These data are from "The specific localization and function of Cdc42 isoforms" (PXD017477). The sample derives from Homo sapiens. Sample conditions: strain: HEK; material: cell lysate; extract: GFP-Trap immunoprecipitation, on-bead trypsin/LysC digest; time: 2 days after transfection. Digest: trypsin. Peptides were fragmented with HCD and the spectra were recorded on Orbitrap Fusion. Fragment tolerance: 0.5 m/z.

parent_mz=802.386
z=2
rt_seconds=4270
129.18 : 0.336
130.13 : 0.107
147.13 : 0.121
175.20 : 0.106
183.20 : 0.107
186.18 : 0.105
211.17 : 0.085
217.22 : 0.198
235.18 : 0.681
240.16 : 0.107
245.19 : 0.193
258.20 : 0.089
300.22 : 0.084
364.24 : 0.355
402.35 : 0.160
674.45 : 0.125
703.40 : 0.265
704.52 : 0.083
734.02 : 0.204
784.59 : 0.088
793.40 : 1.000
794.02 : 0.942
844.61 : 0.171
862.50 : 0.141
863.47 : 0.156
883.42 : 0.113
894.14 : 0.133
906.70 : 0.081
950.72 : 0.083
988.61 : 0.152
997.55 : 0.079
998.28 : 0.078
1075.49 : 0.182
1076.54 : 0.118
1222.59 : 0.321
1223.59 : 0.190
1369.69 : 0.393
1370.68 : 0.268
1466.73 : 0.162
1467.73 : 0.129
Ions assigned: {"175.20": "y1+ +R", "402.35": "y3+ +NI", "703.40": "y5+ +WD", "988.61": "y8+ +GID", "1075.49": "y9+ +S", "1222.59": "y10+ +F", "1369.69": "y11+ +F", "1466.73": "y12+ +P", "734.02": "y12++", "235.18": "b2+ +HP", "217.22": "b2-H2O+", "364.24": "b3-H2O+", "883.42": "b8-H2O+", "793.40": "parent-H2O++", "704.52": "y5+ M+1", "1076.54": "y9+ M+1", "1223.59": "y10+ M+1", "1370.68": "y11+ M+1", "1467.73": "y12+ M+1"}
Putative peptide: HPFFSGIDWDNIR, confident, 99%
Mods: none
Calculated mass: 1602.7579 Da
Cleavages seen: 8 of 12
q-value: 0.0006
Residues the ladder does not order: G6-D8, W9-D10, N11-I12